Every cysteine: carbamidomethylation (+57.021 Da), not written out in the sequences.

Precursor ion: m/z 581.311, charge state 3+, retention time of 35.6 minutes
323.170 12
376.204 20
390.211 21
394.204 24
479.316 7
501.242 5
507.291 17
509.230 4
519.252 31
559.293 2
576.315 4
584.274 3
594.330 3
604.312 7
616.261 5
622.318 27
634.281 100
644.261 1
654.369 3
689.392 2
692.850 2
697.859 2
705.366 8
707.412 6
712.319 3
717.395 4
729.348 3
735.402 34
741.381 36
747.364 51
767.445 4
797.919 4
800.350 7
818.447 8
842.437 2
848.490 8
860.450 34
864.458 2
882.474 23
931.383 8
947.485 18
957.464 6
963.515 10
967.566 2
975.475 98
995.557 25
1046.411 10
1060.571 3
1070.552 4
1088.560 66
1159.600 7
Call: FLPD(-h2o)KAIDLIDEAGSR (prob. 90%)
Modified residues: dehydration on D4
Chemical formula: C78H124N20O25
Theoretical neutral mass: 1740.9046 Da
Intensity explained: 74%
Bond coverage: 11 of 15
Measured neutral mass: 1740.911 Da
Stretches of unproven order: D4-K5, A13-R16
Fragment annotation:
int PD(-h2o)K	323.170
y4	390.211
y5-H2O	501.242
int PD(-h2o)KAI	507.291
y5	519.252
int PD(-h2o)KAID	622.318
y6	634.281
b6	654.369
y13++	692.850
y7-H2O	729.348
y14++	741.381
y7	747.364
b7	767.445
y15++	797.919
y8-H2O	842.437
y8	860.450
b8-H2O	864.458
b8	882.474
y9-H2O	957.464
a9	967.566
y9	975.475
b9	995.557
y10-H2O	1070.552
y10	1088.560
y11	1159.600

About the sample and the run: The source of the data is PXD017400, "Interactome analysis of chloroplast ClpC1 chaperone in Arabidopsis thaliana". The sample analysed here came from Arabidopsis thaliana. Conditions of this sample: material: rosette leaf, StrepTactin affinity eluate. Proteolytic enzyme: trypsin. The spectra were recorded on Q Exactive.